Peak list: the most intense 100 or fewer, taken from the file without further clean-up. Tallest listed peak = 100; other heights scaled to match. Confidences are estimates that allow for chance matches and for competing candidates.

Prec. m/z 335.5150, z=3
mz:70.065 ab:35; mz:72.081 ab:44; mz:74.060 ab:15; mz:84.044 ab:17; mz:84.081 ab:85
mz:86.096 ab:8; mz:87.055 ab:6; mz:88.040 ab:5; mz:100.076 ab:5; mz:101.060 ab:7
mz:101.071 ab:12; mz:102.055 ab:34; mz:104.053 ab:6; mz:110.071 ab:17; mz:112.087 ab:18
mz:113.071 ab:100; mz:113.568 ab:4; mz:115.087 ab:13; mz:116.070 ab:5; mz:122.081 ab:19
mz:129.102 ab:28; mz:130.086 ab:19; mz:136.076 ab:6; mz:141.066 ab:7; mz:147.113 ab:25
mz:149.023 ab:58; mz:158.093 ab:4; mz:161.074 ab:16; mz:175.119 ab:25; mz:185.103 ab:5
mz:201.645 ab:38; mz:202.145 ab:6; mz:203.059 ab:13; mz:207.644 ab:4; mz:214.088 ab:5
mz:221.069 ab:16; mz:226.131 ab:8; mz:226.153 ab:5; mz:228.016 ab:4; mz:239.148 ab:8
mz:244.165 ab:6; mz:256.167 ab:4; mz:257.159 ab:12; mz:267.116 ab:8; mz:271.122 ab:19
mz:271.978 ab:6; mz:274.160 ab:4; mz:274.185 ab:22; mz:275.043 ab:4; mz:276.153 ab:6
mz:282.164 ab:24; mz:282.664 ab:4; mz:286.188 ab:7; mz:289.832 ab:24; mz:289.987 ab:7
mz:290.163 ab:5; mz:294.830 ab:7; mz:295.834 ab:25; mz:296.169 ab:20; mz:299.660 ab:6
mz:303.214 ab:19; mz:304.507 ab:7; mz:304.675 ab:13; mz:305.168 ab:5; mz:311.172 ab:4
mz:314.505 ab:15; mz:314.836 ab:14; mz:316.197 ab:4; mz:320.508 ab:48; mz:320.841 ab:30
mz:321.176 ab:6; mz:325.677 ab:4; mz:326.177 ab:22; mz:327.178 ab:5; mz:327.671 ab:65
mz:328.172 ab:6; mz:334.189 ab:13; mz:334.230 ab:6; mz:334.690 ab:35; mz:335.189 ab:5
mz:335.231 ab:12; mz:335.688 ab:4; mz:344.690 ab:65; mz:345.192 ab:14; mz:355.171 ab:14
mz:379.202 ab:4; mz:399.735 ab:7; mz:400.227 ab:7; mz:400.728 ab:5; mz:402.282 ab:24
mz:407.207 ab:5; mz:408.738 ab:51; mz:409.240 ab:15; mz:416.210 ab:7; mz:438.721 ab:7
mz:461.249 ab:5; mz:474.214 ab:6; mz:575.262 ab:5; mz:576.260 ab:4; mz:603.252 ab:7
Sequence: [Carbamidomethyl]-MREEVRK, uncertain, 50% or M[Carbamidomethyl]REEVRK, outside chance, 20% or MRE[Carbamidomethyl]EVRK, outside chance, 15%
Observed mass: 1003.523 Da
Fragment matches, taking the likeliest candidate: 72.081 -> Imm-V, 74.060 -> y1²⁺, 84.044 -> Imm-E-H2O, 84.081 -> Imm-K-NH3, 102.055 -> Imm-E, 104.053 -> Imm-M, 112.087 -> Imm-R-NH3, 129.102 -> y1-H2O, 130.086 -> y1-NH3, 147.113 -> y1, 161.074 -> a1, 201.645 -> y3²⁺, 202.145 -> y3²⁺ iso1, 257.159 -> y4-H2O²⁺, 286.188 -> y2-NH3, 303.214 -> y2, 399.735 -> y6-H2O²⁺, 400.227 -> y6-NH3²⁺, 400.728 -> y6-NH3²⁺ iso1, 402.282 -> y3, 408.738 -> y6²⁺, 409.240 -> y6²⁺ iso1, 474.214 -> b3, 575.262 -> a4, 603.252 -> b4

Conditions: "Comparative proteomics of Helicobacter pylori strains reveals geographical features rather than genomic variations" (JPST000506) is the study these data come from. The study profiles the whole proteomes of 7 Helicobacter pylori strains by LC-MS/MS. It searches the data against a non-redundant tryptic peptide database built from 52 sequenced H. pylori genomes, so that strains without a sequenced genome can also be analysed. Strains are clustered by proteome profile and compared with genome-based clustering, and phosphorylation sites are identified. Experimental condition: organism: Helicobacter pylori. The proteins underwent trypsin digestion.